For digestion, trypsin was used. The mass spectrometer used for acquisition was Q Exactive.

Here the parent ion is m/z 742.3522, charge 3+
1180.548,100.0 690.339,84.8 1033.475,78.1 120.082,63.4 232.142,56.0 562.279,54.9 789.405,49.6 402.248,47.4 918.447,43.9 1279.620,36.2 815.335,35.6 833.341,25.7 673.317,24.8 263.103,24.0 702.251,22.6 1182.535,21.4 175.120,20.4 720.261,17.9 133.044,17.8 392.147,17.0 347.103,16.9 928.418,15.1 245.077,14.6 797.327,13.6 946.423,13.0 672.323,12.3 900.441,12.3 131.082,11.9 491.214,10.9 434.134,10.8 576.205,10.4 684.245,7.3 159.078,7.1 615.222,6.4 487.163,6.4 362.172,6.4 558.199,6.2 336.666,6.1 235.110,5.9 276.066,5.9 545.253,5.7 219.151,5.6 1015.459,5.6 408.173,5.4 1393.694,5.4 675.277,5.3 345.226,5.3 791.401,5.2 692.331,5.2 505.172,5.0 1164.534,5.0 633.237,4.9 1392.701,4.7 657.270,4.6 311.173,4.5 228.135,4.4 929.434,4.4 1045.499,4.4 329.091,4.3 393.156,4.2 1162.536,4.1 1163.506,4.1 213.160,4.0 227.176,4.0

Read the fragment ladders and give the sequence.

Neutral mass 2224.035 Da (precursor m/z 742.3522, 3+).

Reading the y ions from the C-terminus, with water plus a proton (19.018) as the start:
y1 175.120: +156.102 = R
y2 232.142: +57.022 = G
y3 345.226: +113.084 = L/I
y4 402.248: +57.022 = G
y5 562.279: +160.031 = C(+57.02)
y6 690.339: +128.060 = Q
y7 789.405: +99.066 = V
y8 918.447: +129.042 = E
y9 1033.475: +115.028 = D
y10 1180.548: +147.073 = F
y11 1279.620: +99.072 = V
y12 1392.701: +113.081 = L/I
MH+ minus the last y ion: 832.34 = an open gap

b series, reading in from the N-terminus, initial value a proton (1.007):
b2 159.078: +158.071 = possibly A + S, or G + T (order not shown)
b4 434.134: +275.056 = possibly C(+57.02) + D (order not shown)
b5 505.172: +71.038 = A
b6 576.205: +71.033 = A
b7 633.237: +57.032 = G
b8 720.261: +87.024 = S
b9 833.341: +113.080 = L/I
b10 946.423: +113.082 = L/I
b11 1045.499: +99.076 = V

The steps fix [gap 158.071][gap 275.056]AAGSLLVFDEVQC[+57.0215]GLGR, where a mass stands for residues that they leave open. L is written for L/I.

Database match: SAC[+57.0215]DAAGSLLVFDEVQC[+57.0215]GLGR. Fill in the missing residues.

- SA: calculated 158.069, observed 158.071
- C[+57.0215]D: calculated 275.058, observed 275.056
Peptide mass: 2224.025 Da (calculated).

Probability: 0.99
Matched peaks: 175.120 y1 +R; 232.142 y2 +G; 345.226 y3 +L; 402.248 y4 +G; 562.279 y5 +C[+57.0215]; 690.339 y6 +Q; 789.405 y7 +V; 918.447 y8 +E; 1033.475 y9 +D; 1180.548 y10 +F; 1279.620 y11 +V; 1392.701 y12 +L; 159.078 b2 +SA; 434.134 b4 +C[+57.0215]D; 505.172 b5 +A; 576.205 b6 +A; 633.237 b7 +G; 720.261 b8 +S; 833.341 b9 +L; 946.423 b10 +L; 1045.499 b11 +V; 545.253 y5-NH3; 673.317 y6-NH3; 900.441 y8-H2O; 1015.459 y9-H2O; 1162.536 y10-H2O; 1163.506 y10-NH3; 487.163 b5-H2O; 558.199 b6-H2O; 615.222 b7-H2O; 702.251 b8-H2O; 815.335 b9-H2O; 928.418 b10-H2O; 131.082 a2; 213.160 int. LV; 227.176 int. LL; 228.135 int. VQ; 235.110 int. FD-CO; 245.077 int. DE; 263.103 int. FD; 276.066 int. C[+57.0215]D; 347.103 int. AC[+57.0215]D; 362.172 int. VFD; 392.147 int. FDE; 491.214 int. VFDE; 120.082 F immonium; 133.044 C(cam) immonium; 1393.694 y12 iso1